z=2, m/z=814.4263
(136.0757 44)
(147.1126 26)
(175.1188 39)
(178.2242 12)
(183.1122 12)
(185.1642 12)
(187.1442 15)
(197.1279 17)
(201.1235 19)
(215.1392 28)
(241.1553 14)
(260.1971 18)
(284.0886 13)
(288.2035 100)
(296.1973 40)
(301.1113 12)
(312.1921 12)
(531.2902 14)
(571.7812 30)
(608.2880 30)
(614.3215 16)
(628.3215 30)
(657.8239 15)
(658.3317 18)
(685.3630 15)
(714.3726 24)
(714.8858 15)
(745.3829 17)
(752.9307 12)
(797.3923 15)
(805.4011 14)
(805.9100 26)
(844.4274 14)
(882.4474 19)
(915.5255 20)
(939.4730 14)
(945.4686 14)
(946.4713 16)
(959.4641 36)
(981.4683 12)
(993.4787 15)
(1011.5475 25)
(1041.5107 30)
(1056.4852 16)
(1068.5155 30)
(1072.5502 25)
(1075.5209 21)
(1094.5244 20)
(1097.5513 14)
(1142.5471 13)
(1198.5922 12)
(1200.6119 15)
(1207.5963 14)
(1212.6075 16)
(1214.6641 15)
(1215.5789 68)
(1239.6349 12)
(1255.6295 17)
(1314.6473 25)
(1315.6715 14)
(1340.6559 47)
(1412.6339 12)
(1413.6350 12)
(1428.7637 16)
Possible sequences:
1. VTLVFEH[Carbamidomethyl]VDQDLR (outside chance)
2. VTLVFE[Carbamidomethyl]HVDQDLR (outside chance)
Positional isomers that this scan does not fully resolve.
Neutral mass: 1626.838 Da
Explained peaks, taking the likeliest candidate: 288.2035 = y2; 1215.5789 = y9; 1340.6559 = b11; 296.1973 = b3-H2O; 175.1188 = y1; 608.2880 = y9++; 1068.5155 = y8; 215.1392 = int TL; 805.9100 = parent-NH3++; 1314.6473 = y10; 714.3726 = y11++; 201.1235 = b2; 658.3317 = y10++ M+1; 197.1279 = int TL-H2O; 745.3829 = y6; 187.1442 = int TL-CO; 657.8239 = y10++; 531.2902 = y4; 939.4730 = y7; 1097.5513 = b9; 1207.5963 = b10-H2O; 183.1122 = b2-H2O

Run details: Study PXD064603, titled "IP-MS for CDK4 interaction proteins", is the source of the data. Sample from Homo sapiens. The sample: strain: HEK-293T; material: cells; genotype: Flag-CDK4 overexpression; treatment: anti-Flag immunoprecipitation; time: 48 h after transfection; extract: Flag M2-agarose pull-down, SDS-PAGE. The sample was digested using trypsin. Fragmentation: HCD; instrument: Orbitrap Fusion Lumos.